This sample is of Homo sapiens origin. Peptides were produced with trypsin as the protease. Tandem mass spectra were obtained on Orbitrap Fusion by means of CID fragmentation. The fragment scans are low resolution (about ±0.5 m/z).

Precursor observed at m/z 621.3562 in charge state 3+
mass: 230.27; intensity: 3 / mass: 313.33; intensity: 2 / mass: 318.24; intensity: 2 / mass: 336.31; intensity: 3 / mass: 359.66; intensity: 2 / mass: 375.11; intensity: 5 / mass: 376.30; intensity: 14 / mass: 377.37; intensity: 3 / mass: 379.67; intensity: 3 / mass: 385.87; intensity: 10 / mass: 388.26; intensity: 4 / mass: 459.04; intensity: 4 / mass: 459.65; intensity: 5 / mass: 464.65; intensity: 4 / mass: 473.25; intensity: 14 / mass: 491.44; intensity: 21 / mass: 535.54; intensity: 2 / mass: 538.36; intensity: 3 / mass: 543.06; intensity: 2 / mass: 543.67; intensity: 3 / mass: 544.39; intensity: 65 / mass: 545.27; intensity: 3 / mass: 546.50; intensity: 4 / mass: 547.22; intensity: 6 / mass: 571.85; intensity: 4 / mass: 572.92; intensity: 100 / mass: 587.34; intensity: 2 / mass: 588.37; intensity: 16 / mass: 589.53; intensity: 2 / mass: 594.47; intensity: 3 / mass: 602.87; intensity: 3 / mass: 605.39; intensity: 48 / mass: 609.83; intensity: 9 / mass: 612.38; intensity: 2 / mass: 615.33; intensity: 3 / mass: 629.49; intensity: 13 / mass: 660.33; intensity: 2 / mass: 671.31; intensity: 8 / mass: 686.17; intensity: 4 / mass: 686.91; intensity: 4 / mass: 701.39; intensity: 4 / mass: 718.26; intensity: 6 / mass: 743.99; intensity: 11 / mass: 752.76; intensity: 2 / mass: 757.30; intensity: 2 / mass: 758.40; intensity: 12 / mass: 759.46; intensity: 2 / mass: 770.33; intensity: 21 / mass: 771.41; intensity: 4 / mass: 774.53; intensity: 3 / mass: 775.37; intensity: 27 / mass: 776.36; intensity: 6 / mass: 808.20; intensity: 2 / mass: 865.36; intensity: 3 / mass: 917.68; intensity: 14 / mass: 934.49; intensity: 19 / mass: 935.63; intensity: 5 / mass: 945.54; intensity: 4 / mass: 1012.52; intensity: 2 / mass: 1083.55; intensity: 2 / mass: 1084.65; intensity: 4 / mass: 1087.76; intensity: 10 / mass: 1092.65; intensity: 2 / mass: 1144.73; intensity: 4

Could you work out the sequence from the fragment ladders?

The precursor is at m/z 621.3562, its charge is 3+, and its neutral mass is 1861.047 Da.

Start at 19.018 (water plus a proton) and follow the y series from the C-terminus:
y1 376.30: +357.28 = K(+229.16)
y2 491.44: +115.14 = D
y3 605.39: +113.95 = N
y5 775.37: +169.98 = possibly A + V, or G + L/I
y? 945.54: +170.17 = possibly A + V, or G + L/I
y? 1092.65: +147.11 = F
Between the last y ion and the whole peptide (MH+): 769.40 = a gap, not read here

b series, read from the N-terminus, starting from a proton (1.007):
b? 671.31: +670.30 = a gap, not read here
b? 770.33: +99.02 = V
b? 917.68: +147.35 = F
b? 1087.76: +170.08 = possibly A + V, or G + L/I
b? 1144.73: +56.97 = G

b 1144.73 plus y 605.39 differs from the neutral mass plus two protons by 112.94 = L/I

Combined: <gap 670.30>VF<gap 170.08>GLNDK[TMT6plex]. These steps give only the mass of each gap. Leu and Ile weigh the same, so both are written L.

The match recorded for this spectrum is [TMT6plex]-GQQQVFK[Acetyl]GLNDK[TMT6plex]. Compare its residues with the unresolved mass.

670.30: [TMT6plex]-GQQQ, 670.360 by calculation
170.08: K[Acetyl], 170.106 by calculation
Whole peptide: calculated 1861.046 Da, measured 1861.047.

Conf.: 0.99
Marked peaks: {"572.92": "b8²⁺", "544.39": "b7²⁺", "605.39": "y3", "775.37": "y5", "491.44": "y2", "770.33": "b5", "588.37": "y3-NH3", "473.25": "y6²⁺ or y2-H2O", "917.68": "b6", "376.30": "y1", "629.49": "b9²⁺", "758.40": "y5-NH3", "743.99": "b11²⁺", "1087.76": "b7", "385.87": "b5²⁺", "671.31": "b4", "776.36": "y5 13C", "945.54": "y6", "771.41": "b5 13C", "701.39": "y4-NH3", "1144.73": "b8", "377.37": "y1 13C", "589.53": "y3-NH3 13C", "1092.65": "y7", "660.33": "y9²⁺", "759.46": "y5-NH3 13C"}